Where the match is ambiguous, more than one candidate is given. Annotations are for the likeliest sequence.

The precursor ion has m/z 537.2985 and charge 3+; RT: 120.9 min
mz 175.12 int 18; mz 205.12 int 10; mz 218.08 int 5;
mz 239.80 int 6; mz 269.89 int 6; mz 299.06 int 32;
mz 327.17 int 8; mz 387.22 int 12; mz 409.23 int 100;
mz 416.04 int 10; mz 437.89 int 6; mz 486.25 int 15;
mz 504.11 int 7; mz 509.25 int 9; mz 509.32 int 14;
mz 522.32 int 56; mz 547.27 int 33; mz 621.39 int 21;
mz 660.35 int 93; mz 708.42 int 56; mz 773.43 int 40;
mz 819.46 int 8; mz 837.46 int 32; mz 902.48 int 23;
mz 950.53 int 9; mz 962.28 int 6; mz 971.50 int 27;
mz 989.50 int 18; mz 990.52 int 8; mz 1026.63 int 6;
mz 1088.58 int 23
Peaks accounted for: {"y1": 175.12, "y3": 409.23, "y3²⁺": 205.12, "y4": 522.32, "y5": 621.39, "y6": 708.42, "y7": 837.46, "b4": 547.27, "b5": 660.35, "b6": 773.43, "b6²⁺": 387.22, "b7": 902.48, "b8": 989.50, "b9": 1088.58, "y7-H2O": 819.46, "b8-H2O": 971.50, "b8-H2O²⁺": 486.25}
Top candidate: (+57.02)-DRFAILESVLPHR [likely]; D(+57.02)RFAILESVLPHR [unlikely]

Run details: Organism(s): Arabidopsis thaliana. The sample was digested using trypsin.